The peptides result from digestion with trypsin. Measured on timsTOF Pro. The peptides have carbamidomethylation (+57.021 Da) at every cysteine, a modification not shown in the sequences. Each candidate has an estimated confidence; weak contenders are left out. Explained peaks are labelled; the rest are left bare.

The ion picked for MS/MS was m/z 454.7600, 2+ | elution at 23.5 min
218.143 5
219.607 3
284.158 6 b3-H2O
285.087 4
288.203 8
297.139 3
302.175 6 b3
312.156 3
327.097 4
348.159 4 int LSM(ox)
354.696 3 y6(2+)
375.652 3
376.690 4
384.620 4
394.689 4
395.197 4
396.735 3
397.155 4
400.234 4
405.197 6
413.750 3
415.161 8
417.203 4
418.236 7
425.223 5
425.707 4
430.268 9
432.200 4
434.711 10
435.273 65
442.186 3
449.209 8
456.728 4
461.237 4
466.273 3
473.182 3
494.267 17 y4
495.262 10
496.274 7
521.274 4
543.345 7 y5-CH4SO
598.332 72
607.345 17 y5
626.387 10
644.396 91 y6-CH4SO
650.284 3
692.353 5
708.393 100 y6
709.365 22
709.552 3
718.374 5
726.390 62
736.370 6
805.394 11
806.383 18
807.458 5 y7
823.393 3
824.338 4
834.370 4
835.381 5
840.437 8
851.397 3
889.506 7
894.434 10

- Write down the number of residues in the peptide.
  A total of 8 residues.

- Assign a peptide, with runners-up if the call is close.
  TVTLSM(ox)LK
Estimated probability: 95%